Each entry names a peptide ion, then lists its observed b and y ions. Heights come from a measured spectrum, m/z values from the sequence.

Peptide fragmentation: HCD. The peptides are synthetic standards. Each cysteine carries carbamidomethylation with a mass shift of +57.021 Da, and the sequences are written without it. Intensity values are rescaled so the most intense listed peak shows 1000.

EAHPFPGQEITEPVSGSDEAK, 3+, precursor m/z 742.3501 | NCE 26
- 147.113	15 (y1+)
- 201.087	3 (b2+)
- 218.150	32 (y2+)
- 338.146	67 (b3+)
- 347.156	3 (y7++)
- 347.193	16 (y3+)
- 368.674	5 (b7++)
- 396.690	12 (y8++)
- 432.704	61 (b8++)
- 435.199	6 (b4+)
- 445.217	430 (y9++)
- 462.219	16 (y4+)
- 497.225	220 (b9++)
- 509.738	12 (y10++)
- 549.251	21 (y5+)
- 553.767	64 (b10++)
- 560.262	9 (y11++)
- 582.267	126 (b5+)
- 604.291	120 (b11++)
- 606.273	116 (y6+)
- 616.804	3 (y12++)
- 668.812	44 (b12++)
- 679.320	8 (b6+)
- 681.325	3 (y13++)
- 693.305	307 (y7+)
- 717.338	11 (b13++)
- 736.341	49 (b7+)
- 745.354	2 (y14++)
- 766.873	3 (b14++)
- 792.373	79 (y8+)
- 810.389	2 (b15++)
- 822.392	12 (y16++)
- 864.400	133 (b8+)
- 889.426	1000 (y9+)
- 944.452	4 (y18++)
- 993.442	360 (b9+)
- 1018.469	123 (y10+)
- 1106.526	114 (b10+)
- 1119.516	248 (y11+)
- 1207.574	35 (b11+)
- 1232.600	24 (y12+)
- 1336.617	100 (b12+)
- 1361.643	5 (y13+)

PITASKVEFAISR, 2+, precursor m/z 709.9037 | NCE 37
- 175.119	1000 (y1+)
- 211.144	521 (b2+)
- 262.151	297 (y2+)
- 312.192	330 (b3+)
- 593.341	415 (y5+)
- 722.383	518 (y6+)
- 821.452	719 (y7+)
- 949.547	338 (y8+)
- 1036.579	597 (y9+)
- 1107.616	452 (y10+)
- 1208.663	965 (y11+)

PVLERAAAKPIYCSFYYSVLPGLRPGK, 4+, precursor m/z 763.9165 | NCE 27
- 147.113	9 (y1+)
- 197.128	20 (b2+)
- 204.134	3 (y2+)
- 242.154	6 (y7+++)
- 301.187	21 (y3+)
- 310.213	6 (b3+)
- 362.727	486 (y7++)
- 404.737	2 (b8++)
- 419.269	95 (y8++)
- 439.255	6 (b4+)
- 457.288	9 (y4+)
- 468.785	17 (b9++)
- 512.319	10 (y10++)
- 519.613	4 (b14+++)
- 568.636	23 (b15+++)
- 570.372	13 (y5+)
- 573.853	9 (b11++)
- 593.851	9 (y11++)
- 595.356	8 (b5+)
- 622.991	55 (b16+++)
- 627.394	68 (y6+)
- 655.385	5 (b12++)
- 666.393	8 (b6+)
- 675.382	4 (y12++)
- 677.345	29 (b17+++)
- 706.356	64 (b18+++)
- 706.368	64 (y18+++)
- 724.446	1000 (y7+)
- 735.400	14 (b13++)
- 737.430	23 (b7+)
- 778.916	16 (b14++)
- 808.468	50 (b8+)
- 837.531	112 (y8+)
- 852.451	80 (b15++)
- 872.448	9 (y15++)
- 918.160	7 (b24+++)
- 933.982	106 (b16++)
- 936.562	50 (b9+)
- 953.980	8 (y16++)
- 1015.514	52 (b17++)
- 1023.631	24 (y10+)
- 1059.030	116 (b18++)
- 1059.048	116 (y18++)
- 1108.564	110 (b19++)
- 1165.106	36 (b20++)
- 1186.694	7 (y11+)

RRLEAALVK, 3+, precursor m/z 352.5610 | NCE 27
- 147.113	196 (y1+)
- 246.181	33 (y2+)
- 251.173	8 (y5++)
- 278.172	33 (b4++)
- 313.690	21 (b5++)
- 349.209	328 (b6++)
- 405.751	1000 (b7++)
- 430.302	24 (y4+)
- 455.285	341 (b8++)
- 501.340	67 (y5+)
- 697.410	51 (b6+)
- 810.494	123 (b7+)

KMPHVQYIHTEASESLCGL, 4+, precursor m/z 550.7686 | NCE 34
- 132.102	1000 (y1+)
- 189.123	912 (y2+)
- 260.143	72 (b2+)
- 349.154	332 (y3+)
- 361.194	41 (b6++)
- 455.564	43 (b11+++)
- 479.243	94 (b12+++)
- 499.268	42 (b8++)
- 508.254	78 (b13+++)
- 580.279	218 (b15+++)
- 593.323	49 (b5+)
- 618.321	123 (b10++)
- 682.843	148 (b11++)
- 718.361	281 (b12++)
- 740.343	106 (y13++)
- 761.877	172 (b13++)
- 826.398	258 (b14++)
- 869.914	275 (b15++)

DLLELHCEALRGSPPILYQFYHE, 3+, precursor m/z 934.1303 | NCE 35
- 148.060	270 (y1+)
- 229.118	557 (b2+)
- 285.119	1000 (y2+)
- 342.202	259 (b3+)
- 448.183	173 (y3+)
- 471.245	186 (b4+)
- 595.251	113 (y4+)
- 653.827	70 (y10++)
- 721.388	71 (b6+)
- 747.872	102 (b13++)
- 844.925	105 (b15++)
- 881.419	54 (b7+)
- 901.467	256 (b16++)
- 958.009	219 (b17++)
- 960.486	57 (y16++)
- 1039.541	66 (b18++)
- 1040.501	128 (y17++)
- 1103.570	108 (b19++)
- 1109.031	156 (y18++)
- 1165.573	125 (y19++)
- 1177.104	59 (b20++)

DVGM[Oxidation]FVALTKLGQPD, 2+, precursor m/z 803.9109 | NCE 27
- 134.045	14 (y1+)
- 215.103	28 (b2+)
- 231.098	1000 (y2+)
- 272.124	118 (b3+)
- 359.156	17 (y3+)
- 419.159	201 (b4+)
- 529.262	26 (y5+)
- 566.228	161 (b5+)
- 594.835	6 (y11++)
- 596.326	9 (b11++)
- 657.357	154 (y6+)
- 665.296	155 (b6+)
- 688.866	12 (b13++)
- 696.863	10 (y13++)
- 736.333	83 (b7+)
- 758.404	247 (y7+)
- 849.417	75 (b8+)
- 871.488	202 (y8+)
- 942.525	519 (y9+)
- 950.465	55 (b9+)
- 1041.594	223 (y10+)
- 1078.560	9 (b10+)
- 1188.662	143 (y11+)
- 1191.644	52 (b11+)
- 1248.666	32 (b12+)
- 1376.724	210 (b13+)
- 1392.719	13 (y13+)

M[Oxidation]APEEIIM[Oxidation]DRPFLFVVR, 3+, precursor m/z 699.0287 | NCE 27
- 175.119	14 (y1+)
- 219.080	289 (b2+)
- 274.187	2 (y2+)
- 316.133	11 (b3+)
- 373.256	2 (y3+)
- 439.268	3 (y7++)
- 445.175	5 (b4+)
- 517.319	23 (y8++)
- 520.324	3 (y4+)
- 574.218	8 (b5+)
- 574.832	7 (y9++)
- 609.778	2 (b10++)
- 648.350	28 (y10++)
- 687.302	6 (b6+)
- 704.892	78 (y11++)
- 761.434	67 (y12++)
- 825.955	119 (y13++)
- 877.529	11 (y7+)
- 890.477	85 (y14++)
- 939.003	1000 (y15++)
- 974.522	46 (y16++)
- 1033.630	7 (y8+)
- 1218.549	2 (b10+)

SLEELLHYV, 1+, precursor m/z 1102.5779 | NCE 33
- 201.123	193 (b2+)
- 281.150	294 (y2+)
- 330.166	245 (b3+)
- 418.208	1000 (y3+)
- 459.209	581 (b4+)
- 572.293	675 (b5+)
- 822.436	399 (b7+)
- 985.499	234 (b8+)

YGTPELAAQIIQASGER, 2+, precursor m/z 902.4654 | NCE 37
- 175.119	375 (y1+)
- 221.092	390 (b2+)
- 304.162	25 (y2+)
- 322.140	113 (b3+)
- 361.183	137 (y3+)
- 419.193	21 (b4+)
- 437.243	16 (y8++)
- 448.215	261 (y4+)
- 519.252	336 (y5+)
- 548.235	36 (b5+)
- 647.311	445 (y6+)
- 661.319	23 (b6+)
- 732.356	13 (b7+)
- 741.899	15 (y14++)
- 760.395	779 (y7+)
- 803.393	11 (b8+)
- 873.479	576 (y8+)
- 931.452	6 (b9+)
- 1001.537	582 (y9+)
- 1072.575	1000 (y10+)
- 1143.612	1000 (y11+)
- 1256.696	449 (y12+)
- 1385.738	196 (y13+)
- 1482.791	292 (y14+)
- 1583.839	6 (y15+)
- 1640.860	7 (y16+)

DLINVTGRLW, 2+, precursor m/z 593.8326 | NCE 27
- 205.097	72 (y1+)
- 229.118	517 (b2+)
- 318.181	43 (y2+)
- 342.202	180 (b3+)
- 366.214	7 (y6++)
- 423.235	11 (y7++)
- 435.246	26 (b8++)
- 456.245	161 (b4+)
- 474.282	20 (y3+)
- 479.777	95 (y8++)
- 491.788	2 (b9++)
- 531.304	265 (y4+)
- 536.319	4 (y9++)
- 555.314	122 (b5+)
- 632.352	897 (y5+)
- 656.361	26 (b6+)
- 731.420	341 (y6+)
- 845.463	1000 (y7+)
- 869.484	74 (b8+)
- 958.547	161 (y8+)
- 982.568	86 (b9+)

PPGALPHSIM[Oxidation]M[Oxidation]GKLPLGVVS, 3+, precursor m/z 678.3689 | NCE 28
- 195.113	66 (b2+)
- 205.118	1000 (y2+)
- 323.171	118 (b4+)
- 335.687	197 (b7++)
- 379.203	428 (b8++)
- 435.745	105 (b9++)
- 436.255	601 (b5+)
- 509.263	241 (b10++)
- 533.308	60 (b6+)
- 571.345	257 (y6+)
- 582.781	101 (b11++)
- 670.367	352 (b7+)
- 675.339	283 (b13++)
- 731.881	496 (b14++)
- 750.899	40 (y14++)
- 757.399	152 (b8+)
- 780.407	77 (b15++)
- 799.426	76 (y15++)
- 836.949	160 (b16++)
- 865.460	256 (b17++)
- 870.483	210 (b9+)
- 914.994	793 (b18++)
- 919.997	67 (y18++)
- 964.528	54 (b19++)
- 968.523	192 (y19++)
- 1163.616	61 (y11+)

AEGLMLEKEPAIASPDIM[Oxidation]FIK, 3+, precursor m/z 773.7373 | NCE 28
- 147.113	121 (y1+)
- 201.087	247 (b2+)
- 258.108	443 (b3+)
- 260.197	46 (y2+)
- 371.193	217 (b4+)
- 407.265	64 (y3+)
- 440.236	754 (y7++)
- 483.752	251 (y8++)
- 501.252	55 (b9++)
- 502.233	109 (b5+)
- 549.779	123 (b10++)
- 554.301	84 (y4+)
- 585.297	255 (b11++)
- 615.317	115 (b6+)
- 641.839	125 (b12++)
- 659.857	89 (y12++)
- 667.385	147 (y5+)
- 677.358	86 (b13++)
- 720.874	62 (b14++)
- 744.360	125 (b7+)
- 782.412	106 (y6+)
- 788.426	89 (y14++)
- 852.948	47 (y15++)
- 872.455	83 (b8+)
- 879.464	1000 (y7+)
- 909.490	89 (y16++)
- 966.496	645 (y8+)
- 975.010	160 (y17++)
- 1001.497	246 (b9+)
- 1037.534	777 (y9+)
- 1060.062	101 (y19++)
- 1150.618	109 (y10+)
- 1169.587	504 (b11+)
- 1282.671	84 (b12+)
- 1318.708	140 (y12+)
- 1353.708	75 (b13+)
- 1440.740	61 (b14+)

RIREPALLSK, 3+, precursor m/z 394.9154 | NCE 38
- 147.113	330 (y1+)
- 213.650	121 (b3++)
- 234.145	251 (y2+)
- 270.192	46 (b2+)
- 278.172	216 (b4++)
- 326.698	142 (b5++)
- 347.229	49 (y3+)
- 362.217	1000 (b6++)
- 418.759	675 (b7++)
- 426.294	58 (b3+)
- 460.313	30 (y4+)
- 475.301	112 (b8++)
- 518.817	34 (b9++)
- 531.350	13 (y5+)
- 723.426	176 (b6+)
- 836.510	122 (b7+)
- 949.594	14 (b8+)